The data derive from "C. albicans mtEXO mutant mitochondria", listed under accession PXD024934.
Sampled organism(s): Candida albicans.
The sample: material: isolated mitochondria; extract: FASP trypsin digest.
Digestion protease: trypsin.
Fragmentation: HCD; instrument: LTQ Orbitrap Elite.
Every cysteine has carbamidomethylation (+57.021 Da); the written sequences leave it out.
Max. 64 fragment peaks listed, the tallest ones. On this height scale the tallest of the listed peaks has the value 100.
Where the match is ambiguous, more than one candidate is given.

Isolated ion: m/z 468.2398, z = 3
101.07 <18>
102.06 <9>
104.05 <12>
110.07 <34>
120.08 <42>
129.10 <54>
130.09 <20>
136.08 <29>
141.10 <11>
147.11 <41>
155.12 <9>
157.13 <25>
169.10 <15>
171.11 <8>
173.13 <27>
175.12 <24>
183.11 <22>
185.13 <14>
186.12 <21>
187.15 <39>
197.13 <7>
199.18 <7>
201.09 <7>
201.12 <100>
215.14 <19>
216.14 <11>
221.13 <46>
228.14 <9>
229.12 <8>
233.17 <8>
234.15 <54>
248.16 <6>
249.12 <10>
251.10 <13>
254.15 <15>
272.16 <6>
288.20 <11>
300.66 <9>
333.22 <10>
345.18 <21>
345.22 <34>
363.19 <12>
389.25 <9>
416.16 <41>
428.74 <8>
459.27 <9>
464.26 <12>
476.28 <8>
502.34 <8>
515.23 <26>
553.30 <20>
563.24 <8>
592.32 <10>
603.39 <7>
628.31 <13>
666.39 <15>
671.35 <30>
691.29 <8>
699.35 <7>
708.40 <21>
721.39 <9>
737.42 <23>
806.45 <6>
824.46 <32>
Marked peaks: 102.06 Imm-E | 110.07 Imm-H | 129.10 y1-H2O | 130.09 y1-NH3 | 136.08 Imm-Y | 147.11 y1 | 216.14 y2-H2O | 234.15 y2 | 251.10 a2 | 345.18 y3-H2O | 363.19 y3 | 416.16 b3 | 476.28 y4 | 515.23 b4 | 628.31 b5 | 671.35 a6 | 699.35 b6
Candidates:
1. DYHVLANNLESK (0.99)
Precursor error: +6.2 ppm | Protein's organism: Candida albicans | Measured neutral mass: 1401.698 Da | Stretches of unproven order: D1-H3